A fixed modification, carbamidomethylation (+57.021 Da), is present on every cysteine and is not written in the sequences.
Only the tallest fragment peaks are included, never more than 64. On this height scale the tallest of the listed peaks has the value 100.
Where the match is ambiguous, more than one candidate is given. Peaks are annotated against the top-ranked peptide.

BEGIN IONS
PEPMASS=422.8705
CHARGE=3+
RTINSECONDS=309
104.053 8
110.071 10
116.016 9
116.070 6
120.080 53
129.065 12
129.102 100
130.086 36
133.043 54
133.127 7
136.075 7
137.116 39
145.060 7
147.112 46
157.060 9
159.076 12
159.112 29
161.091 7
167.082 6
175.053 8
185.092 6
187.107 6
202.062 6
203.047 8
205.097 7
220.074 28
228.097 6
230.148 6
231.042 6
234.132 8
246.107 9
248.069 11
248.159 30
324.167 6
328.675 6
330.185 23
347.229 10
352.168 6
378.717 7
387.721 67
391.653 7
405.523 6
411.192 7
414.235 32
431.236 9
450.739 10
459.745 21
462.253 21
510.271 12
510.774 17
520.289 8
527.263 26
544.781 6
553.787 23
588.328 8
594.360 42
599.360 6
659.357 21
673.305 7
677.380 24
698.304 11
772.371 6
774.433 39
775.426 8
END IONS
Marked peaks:
147.112	y1
248.159	y2
347.229	y3
462.253	y4
677.380	y6
774.433	y7
387.721	y7++
431.236	y8++
459.745	y9++
510.271	y10++
553.787	y11++
248.069	b2
129.102	y1-H2O
130.086	y1-NH3
230.148	y2-H2O
116.070	y2-NH3++
330.185	y6-H2O++
378.717	y7-H2O++
450.739	y9-H2O++
544.781	y11-H2O++
133.043	a1
220.074	a2
145.060	int GS
159.076	int TG
167.082	int SP-H2O
185.092	int SP
228.097	int STG-H2O
246.107	int STG
Matches:
  CSTGSPSKDVTK | very high, 99%
PTMs: only the fixed ones
Calculated monoisotopic mass: 1265.5922 Da
Precursor error: -2.0 ppm
Backbone bonds with an ion: 10 of 11
Source protein: Centrosomal protein of 170 kDa (CEP170, Q5SW79)
Residues: 967-978
Organism: Homo sapiens
Observed mass: 1265.590 Da

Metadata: The sample was sourced from Homo sapiens. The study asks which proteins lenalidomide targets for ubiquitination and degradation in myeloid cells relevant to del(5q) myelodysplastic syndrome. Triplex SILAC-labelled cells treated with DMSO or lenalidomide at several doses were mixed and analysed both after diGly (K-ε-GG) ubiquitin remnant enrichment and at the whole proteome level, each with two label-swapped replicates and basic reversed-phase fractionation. Proteins were subjected to digestion with trypsin. Fragmentation | HCD.